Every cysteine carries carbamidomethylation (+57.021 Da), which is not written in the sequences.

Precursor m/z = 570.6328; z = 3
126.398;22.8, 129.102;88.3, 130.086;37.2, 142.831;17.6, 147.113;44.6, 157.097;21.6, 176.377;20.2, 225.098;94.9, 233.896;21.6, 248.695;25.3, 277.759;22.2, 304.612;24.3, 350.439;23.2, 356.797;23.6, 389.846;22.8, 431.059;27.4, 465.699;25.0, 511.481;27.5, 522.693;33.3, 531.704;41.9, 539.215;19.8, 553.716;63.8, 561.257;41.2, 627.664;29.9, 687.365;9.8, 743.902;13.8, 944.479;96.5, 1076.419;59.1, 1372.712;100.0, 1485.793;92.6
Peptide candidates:
1. SHIETVVPDRNDTVK (probable, 90%)
Mods: none
Theoretical neutral mass: 1708.8744 Da
Precursor error: +1.3 ppm
Share of listed intensity explained: 46%
Cleavages seen: 4 of 14
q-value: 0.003
Measured neutral mass: 1708.877 Da
Explained peaks:
- y1-H2O, 129.102
- y1-NH3, 130.086
- y1, 147.113
- b2, 225.098
- y8, 944.479
- y12, 1372.712
- y13, 1485.793

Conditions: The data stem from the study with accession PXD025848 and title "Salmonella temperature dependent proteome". Sample organism: Salmonella enterica subsp. enterica serovar Typhimurium str. 14028S. Conditions of this sample: strain: 14028s (NCTC 12023); genotype: wild type; material: whole cell lysate; treatment: growth temperature 20 °C; medium: LB medium. Enzymatic digestion was performed using trypsin. The instrument in this experiment was Q Exactive.